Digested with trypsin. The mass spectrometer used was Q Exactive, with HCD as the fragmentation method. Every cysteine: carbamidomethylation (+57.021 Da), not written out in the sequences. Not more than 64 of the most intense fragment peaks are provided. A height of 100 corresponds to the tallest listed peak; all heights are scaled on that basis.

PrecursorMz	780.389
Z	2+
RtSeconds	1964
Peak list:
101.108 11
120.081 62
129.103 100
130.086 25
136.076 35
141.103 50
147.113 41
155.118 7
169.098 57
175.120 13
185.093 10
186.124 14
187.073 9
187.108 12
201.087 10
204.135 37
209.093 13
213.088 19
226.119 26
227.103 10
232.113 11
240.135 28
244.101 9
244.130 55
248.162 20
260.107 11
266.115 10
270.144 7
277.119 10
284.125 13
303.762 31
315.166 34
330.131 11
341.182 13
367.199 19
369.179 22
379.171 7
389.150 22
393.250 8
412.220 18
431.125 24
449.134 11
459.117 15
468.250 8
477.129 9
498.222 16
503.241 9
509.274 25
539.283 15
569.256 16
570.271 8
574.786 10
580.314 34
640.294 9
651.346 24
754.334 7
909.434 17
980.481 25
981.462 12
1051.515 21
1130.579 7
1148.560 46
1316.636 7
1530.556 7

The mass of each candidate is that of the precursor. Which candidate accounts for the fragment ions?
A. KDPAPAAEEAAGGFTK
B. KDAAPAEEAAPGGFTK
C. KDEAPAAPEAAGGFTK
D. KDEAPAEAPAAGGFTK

A fits best.

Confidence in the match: secure
What each peak is: y1 = 147.113; y2 = 248.162; y12 = 1148.560; y12(2+) = 574.786; y14 = 1316.636; b2 = 244.130; b3 = 341.182; b4 = 412.220; b5 = 509.274; b6 = 580.314; b7 = 651.346; b9 = 909.434; b10 = 980.481; b11 = 1051.515; y1-H2O = 129.103; y1-NH3 = 130.086; b2-H2O = 226.119; b2-NH3 = 227.103; a1 = 101.108; internal APA = 240.135; internal DPA = 284.125; internal AEE = 330.131; internal PAAE = 369.179; internal PAAEE = 498.222; internal PAAEEA = 569.256; imm. F = 120.081